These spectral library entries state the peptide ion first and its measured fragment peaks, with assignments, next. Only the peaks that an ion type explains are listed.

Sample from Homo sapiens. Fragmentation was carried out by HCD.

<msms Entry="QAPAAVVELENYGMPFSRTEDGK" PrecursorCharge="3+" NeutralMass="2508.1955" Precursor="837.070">
<mz_values>120.0810 129.1023 130.0863 136.0757 141.1024 143.1180 147.1127 169.0971 171.1128 172.1080 182.0926 183.0766 200.1029 204.1345 240.1343 280.1293 319.1617 339.2029 351.1664 422.2033 438.2717 518.7568 520.2916 521.2729 567.3147 748.3904 751.3376 770.7087 815.8643 831.0699 872.4013 936.9272 986.4604 1036.0011 1036.5021 1071.5142 1107.0295 1155.5586 1167.5497 1224.5730 1501.6680</mz_values>
<intensity_values>9 15 8 40 19 14 14 36 11 60 45 11 42 39 54 29 11 34 50 51 18 23 8 16 14 9 8 24 13 31 19 29 71 22 100 29 15 71 8 26 8</intensity_values>
<assignment>"immonium F" "y1-18" "y1-17" "immonium Y" "int(AP-28)" "int(AV-28)" "y1" "int(AP)" "int(AV)" "a2" "b2-18" "b2-17" "b2" "y2" "int(APA)" "b3-17" "y3" "int(PAAV)" "b4-17" "b5-17" "int(PAAVV)" "y9(2+)" "b6-18" "b6-17" "int(PAAVVE)" "b8-18" "y13(2+)" "y21(3+)" "y14(2+)" "precursor-18(3+)" "y15(2+)" "y16(2+)" "y17(2+)" "y18(2+)" "y9" "y19(2+)" "y20(2+)" "y21(2+)" "y10" "y11" "y13"</assignment>
</msms>
Certainty: 99%